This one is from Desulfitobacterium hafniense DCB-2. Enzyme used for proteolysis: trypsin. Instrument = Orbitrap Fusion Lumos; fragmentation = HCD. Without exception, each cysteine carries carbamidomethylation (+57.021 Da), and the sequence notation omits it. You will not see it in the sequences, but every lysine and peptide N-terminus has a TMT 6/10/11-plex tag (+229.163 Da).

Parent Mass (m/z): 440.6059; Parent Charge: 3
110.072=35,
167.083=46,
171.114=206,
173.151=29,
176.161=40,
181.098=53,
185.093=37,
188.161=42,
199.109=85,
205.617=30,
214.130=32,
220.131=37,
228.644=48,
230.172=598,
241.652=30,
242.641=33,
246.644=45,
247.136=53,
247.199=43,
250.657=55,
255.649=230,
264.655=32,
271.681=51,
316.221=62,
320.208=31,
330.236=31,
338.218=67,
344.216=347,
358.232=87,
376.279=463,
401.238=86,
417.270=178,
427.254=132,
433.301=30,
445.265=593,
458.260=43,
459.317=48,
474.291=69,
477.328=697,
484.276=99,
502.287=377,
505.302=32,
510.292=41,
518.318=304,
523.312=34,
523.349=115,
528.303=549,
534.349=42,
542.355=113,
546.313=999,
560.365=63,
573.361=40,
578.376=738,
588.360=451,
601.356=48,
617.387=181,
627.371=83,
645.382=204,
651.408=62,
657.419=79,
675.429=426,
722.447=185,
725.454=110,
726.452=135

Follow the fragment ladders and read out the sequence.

The precursor has m/z 440.6059 and charge 3+, which gives a neutral mass of 1318.796 Da.

y series, read from the C-terminus, beginning at water plus a proton (19.018):
y1 376.279: +357.261 = K(+229.16)
y2 477.328: +101.049 = T
y3 578.376: +101.048 = T
y4 675.429: +97.053 = P
How far from the last y ion to MH+? 644.37 = a gap, left open

b series, read from the N-terminus, starting from a proton (1.007):
b1 344.216: +343.209 = N with the terminal +229.16
b2 445.265: +101.049 = T
b3 546.313: +101.048 = T
b4 645.382: +99.069 = V

The match is NTTVPTTK (calculated mass 1318.786 Da).

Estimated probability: 99%
Peaks accounted for:
m/z 171.114: internal-PT-CO
m/z 181.098: internal-PT-H2O
m/z 199.109: internal-PT
m/z 230.172: cleaved tag
m/z 316.221: a1
m/z 338.218: y4(2+)
m/z 344.216: b1
m/z 376.279: y1
m/z 417.270: a2
m/z 427.254: b2-H2O
m/z 445.265: b2
m/z 459.317: y2-H2O
m/z 477.328: y2
m/z 518.318: a3
m/z 528.303: b3-H2O
m/z 546.313: b3
m/z 560.365: y3-H2O
m/z 578.376: y3
m/z 617.387: a4
m/z 627.371: b4-H2O
m/z 645.382: b4
m/z 657.419: y4-H2O
m/z 675.429: y4